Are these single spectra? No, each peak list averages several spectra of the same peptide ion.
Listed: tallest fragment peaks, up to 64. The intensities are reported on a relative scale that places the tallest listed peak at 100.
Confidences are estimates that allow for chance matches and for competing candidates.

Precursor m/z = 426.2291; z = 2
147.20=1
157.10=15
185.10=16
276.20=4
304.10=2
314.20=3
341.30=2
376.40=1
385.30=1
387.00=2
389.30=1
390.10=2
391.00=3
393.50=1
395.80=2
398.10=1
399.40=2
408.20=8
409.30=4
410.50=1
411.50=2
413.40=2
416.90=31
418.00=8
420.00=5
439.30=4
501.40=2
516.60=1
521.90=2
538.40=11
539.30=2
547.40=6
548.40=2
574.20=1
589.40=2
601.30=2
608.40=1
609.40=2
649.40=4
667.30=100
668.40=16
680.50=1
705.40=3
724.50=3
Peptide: AIEVYEK, probability 0.98
Formula: C39H62N8O13; Theoretical neutral mass: 850.4436 Da; Protein match: N-acetyltransferase ats1 (ats1, P79081); Protein's organism: Schizosaccharomyces pombe; Order not fixed by the main ion series: none
Identified fragments:
147.20=1 [?]
157.10=15 [a2]
185.10=16 [b2]
276.20=4 [y2]
304.10=2 [?]
314.20=3 [b3]
341.30=2 [?]
376.40=1 [?]
385.30=1 [?]
387.00=2 [?]
389.30=1 [?]
390.10=2 [?]
391.00=3 [y6^2+]
393.50=1 [?]
395.80=2 [?]
398.10=1 [?]
399.40=2 [?]
408.20=8 [?]
409.30=4 [?]
410.50=1 [?]
411.50=2 [?]
413.40=2 [b4]
416.90=31 [parent-18^2+]
418.00=8 [?]
420.00=5 [?]
439.30=4 [y3]
501.40=2 [?]
516.60=1 [?]
521.90=2 [?]
538.40=11 [y4]
539.30=2 [y4 isotope]
547.40=6 [?]
548.40=2 [?]
574.20=1 [?]
589.40=2 [?]
601.30=2 [?]
608.40=1 [?]
609.40=2 [?]
649.40=4 [y5-18]
667.30=100 [y5]
668.40=16 [y5 isotope]
680.50=1 [?]
705.40=3 [b6]
724.50=3 [?]

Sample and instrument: The sample under study is from Schizosaccharomyces pombe. Method used for fragmentation: CID. Low-resolution MS/MS; allow 0.5 m/z on fragment masses.